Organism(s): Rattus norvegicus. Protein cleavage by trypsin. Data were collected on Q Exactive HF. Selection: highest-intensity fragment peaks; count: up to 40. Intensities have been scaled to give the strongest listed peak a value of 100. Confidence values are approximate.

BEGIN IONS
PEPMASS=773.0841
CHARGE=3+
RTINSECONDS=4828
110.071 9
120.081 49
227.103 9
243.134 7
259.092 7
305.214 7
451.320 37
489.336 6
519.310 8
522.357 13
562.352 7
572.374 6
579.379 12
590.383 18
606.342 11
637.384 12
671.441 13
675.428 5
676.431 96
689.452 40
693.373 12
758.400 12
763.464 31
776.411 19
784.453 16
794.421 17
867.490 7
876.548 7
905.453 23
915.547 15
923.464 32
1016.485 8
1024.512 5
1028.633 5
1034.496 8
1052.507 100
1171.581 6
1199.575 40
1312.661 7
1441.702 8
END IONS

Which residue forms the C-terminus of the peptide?
Lysine (K)

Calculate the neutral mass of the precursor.
The expression (m/z − 1.00728) × 3 evaluates to 2316.230 Da.

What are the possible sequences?
(tmtpro)-DVSSTEEFLELSPQK(tmtpro)
Reliability: 99%

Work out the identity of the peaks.
m/z 120.081: Imm-F
m/z 243.134: int. LE
m/z 259.092: int. EE
m/z 305.214: intact tag
m/z 451.320: y1
m/z 519.310: b2
m/z 562.352: y2-NH3
m/z 579.379: y2
m/z 606.342: b3
m/z 676.431: y3
m/z 693.373: b4
m/z 763.464: y4
m/z 776.411: b5-H2O
m/z 794.421: b5
m/z 876.548: y5
m/z 905.453: b6-H2O
m/z 923.464: b6
m/z 1024.512: a7
m/z 1034.496: b7-H2O
m/z 1052.507: b7
m/z 1171.581: a8
m/z 1199.575: b8
m/z 1312.661: b9
m/z 1441.702: b10

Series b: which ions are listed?
b2, b3, b4, b5, b6, b7, b8, b9 and b10.

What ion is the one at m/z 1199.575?
The signal at m/z 1199.575 corresponds to b8, namely the first 8 residues (DVSSTEEF), charge 1+.

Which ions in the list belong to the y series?
y1, y2, y3, y4 and y5.